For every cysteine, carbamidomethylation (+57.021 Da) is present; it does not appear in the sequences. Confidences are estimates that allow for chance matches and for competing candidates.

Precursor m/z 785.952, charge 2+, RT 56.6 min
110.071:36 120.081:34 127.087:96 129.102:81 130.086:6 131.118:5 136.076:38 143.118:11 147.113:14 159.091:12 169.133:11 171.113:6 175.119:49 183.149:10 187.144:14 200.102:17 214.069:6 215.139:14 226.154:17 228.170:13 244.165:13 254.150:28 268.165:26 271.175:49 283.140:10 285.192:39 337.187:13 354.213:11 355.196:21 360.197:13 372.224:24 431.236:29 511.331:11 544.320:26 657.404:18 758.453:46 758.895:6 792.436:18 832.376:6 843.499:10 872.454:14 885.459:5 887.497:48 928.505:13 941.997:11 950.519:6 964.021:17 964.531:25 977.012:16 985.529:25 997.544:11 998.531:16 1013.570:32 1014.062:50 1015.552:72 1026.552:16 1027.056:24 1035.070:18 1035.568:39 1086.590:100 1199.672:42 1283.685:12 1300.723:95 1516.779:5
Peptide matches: {"VK[Carbamyl]TLAQETIIANAR": "80%", "[Carbamyl]-VKTLAQETIIANAR": "10%"}
The peaks do not settle the modification site.
Species: Dreissena polymorpha
Observed mass: 1569.889 Da
Fragment matches (best match):
175.12	y1
360.20	y3
431.24	y4
544.32	y5
657.40	y6
758.45	y7
887.50	y8
1015.55	y9
1086.59	y10
1199.67	y11
1300.72	y12
271.18	b2
372.22	b3
997.54	y9-18
998.53	y9-17
1283.69	y12-17
254.15	b2-17
354.21	b3-18
355.20	b3-17
187.14	internal TL-28
200.10	internal AQ
215.14	internal TL

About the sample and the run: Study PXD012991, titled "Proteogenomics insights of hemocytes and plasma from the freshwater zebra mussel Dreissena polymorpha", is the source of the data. The sample under study is from Dreissena polymorpha. The digestion used trypsin. The measurements were made on Q Exactive.